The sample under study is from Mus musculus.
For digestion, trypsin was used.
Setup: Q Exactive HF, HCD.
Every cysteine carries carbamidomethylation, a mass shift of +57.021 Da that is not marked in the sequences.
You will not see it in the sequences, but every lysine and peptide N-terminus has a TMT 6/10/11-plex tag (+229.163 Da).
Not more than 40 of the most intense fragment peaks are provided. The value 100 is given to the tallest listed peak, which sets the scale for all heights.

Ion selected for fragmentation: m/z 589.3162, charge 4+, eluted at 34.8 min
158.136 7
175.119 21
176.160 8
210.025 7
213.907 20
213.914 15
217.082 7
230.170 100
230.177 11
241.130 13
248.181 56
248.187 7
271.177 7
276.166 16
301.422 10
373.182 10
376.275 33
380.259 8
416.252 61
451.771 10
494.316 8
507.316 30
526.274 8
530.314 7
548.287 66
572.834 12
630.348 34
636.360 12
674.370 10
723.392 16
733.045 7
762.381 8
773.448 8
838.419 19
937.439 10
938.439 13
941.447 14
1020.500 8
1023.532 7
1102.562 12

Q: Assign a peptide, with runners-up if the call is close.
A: KEDALEDTRDSEMK [very strong]

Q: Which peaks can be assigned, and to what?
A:
376.28 → y1
507.32 → y2
636.36 → y3
723.39 → y4
838.42 → y5
548.29 → y7^2+
762.38 → y11^2+
416.25 → b3^2+
451.77 → b4^2+
572.83 → b6^2+
630.35 → b7^2+
217.08 → internal DT
373.18 → internal DTR
230.17 → intact tag

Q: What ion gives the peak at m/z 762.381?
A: At m/z 762.381 the ion is y11^2+, which denotes the last 11 residues (ALEDTRDSEMK), charge 2+.

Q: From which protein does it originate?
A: Clusterin (Clu, Q06890), residues 80 to 93.

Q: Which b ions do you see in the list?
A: b3, b4, b6 and b7.